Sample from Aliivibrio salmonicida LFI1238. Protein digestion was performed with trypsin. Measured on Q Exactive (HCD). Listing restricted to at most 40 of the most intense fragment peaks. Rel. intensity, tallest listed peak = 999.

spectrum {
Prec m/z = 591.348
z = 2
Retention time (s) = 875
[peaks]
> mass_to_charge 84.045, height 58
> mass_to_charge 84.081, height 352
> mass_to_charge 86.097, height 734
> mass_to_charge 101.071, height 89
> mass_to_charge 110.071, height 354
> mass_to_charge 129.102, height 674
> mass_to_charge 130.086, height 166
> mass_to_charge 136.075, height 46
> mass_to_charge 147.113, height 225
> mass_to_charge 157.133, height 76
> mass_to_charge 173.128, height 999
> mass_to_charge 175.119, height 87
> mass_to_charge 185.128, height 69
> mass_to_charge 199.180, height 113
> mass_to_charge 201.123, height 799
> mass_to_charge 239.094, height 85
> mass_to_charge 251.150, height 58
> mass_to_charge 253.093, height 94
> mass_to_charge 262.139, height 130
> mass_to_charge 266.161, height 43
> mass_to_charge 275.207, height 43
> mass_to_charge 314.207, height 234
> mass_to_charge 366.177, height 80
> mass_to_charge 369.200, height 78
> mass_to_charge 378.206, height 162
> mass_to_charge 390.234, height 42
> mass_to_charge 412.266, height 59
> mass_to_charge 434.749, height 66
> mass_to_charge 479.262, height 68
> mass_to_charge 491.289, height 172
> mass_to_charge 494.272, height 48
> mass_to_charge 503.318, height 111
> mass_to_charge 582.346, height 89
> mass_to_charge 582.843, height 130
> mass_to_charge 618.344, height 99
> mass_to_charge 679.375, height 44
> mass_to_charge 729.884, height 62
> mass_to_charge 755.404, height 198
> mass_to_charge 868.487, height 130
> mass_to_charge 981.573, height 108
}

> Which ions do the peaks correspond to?
y1 147.11, y2 262.14, y3 390.23, y4 503.32, y5 618.34, y6 755.40, y6^2+ 378.21, y7 868.49, y7^2+ 434.75, y8 981.57, y8^2+ 491.29, b2 201.12, b3 314.21, b6 679.38, y1-H2O 129.10, y1-NH3 130.09, y6-H2O^2+ 369.20, a2 173.13, p-H2O^2+ 582.35, internal IH 251.15, internal HD 253.09, internal IHD 366.18, internal IIHD 479.26, internal HDIK 494.27, Imm-K-NH3 84.08, Imm-L/I 86.10, Imm-H 110.07

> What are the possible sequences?
TVIIHDIKDK
Chance of being right: 99%
Next best: none in contention

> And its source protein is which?
Transposase (VSAL_I1061, B6EIV2), residues 91 to 100 (shared; other genes: 15).